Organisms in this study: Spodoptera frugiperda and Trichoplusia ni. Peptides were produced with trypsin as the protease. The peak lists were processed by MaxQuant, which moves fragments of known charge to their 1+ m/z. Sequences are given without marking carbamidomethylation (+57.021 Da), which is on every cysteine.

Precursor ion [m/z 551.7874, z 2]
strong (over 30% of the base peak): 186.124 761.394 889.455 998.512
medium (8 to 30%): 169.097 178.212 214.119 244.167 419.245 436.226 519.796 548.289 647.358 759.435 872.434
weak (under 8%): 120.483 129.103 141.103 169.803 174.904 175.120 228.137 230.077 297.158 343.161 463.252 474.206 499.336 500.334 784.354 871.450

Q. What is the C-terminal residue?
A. Arginine (R)

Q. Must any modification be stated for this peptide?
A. No.

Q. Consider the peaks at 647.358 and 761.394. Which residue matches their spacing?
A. Spacing 114.036 -> asparagine (N), residue mass 114.043.

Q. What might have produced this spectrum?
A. NVQNVEMIR
Conf.: 0.99

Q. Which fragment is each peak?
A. 175.120 y1, 186.124 a2, 214.119 b2, 228.137 int(VQ), 343.161 int(NVE), 419.245 y3, 436.226 y7-H2O²⁺, 474.206 int(NVEM), 548.289 y4, 647.358 y5, 761.394 y6, 871.450 y7-H2O, 872.434 y7-NH3, 889.455 y7

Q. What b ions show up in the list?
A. b2.

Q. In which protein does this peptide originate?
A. EKC/KEOPS complex subunit TPRKB-like (LOC113508099, A0A7E5X2H7, Trichoplusia ni), residues 29 to 37.

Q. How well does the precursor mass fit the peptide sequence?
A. Error +0.2 ppm vs. calculated m/z 551.7873.

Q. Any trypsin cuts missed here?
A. The peptide contains none.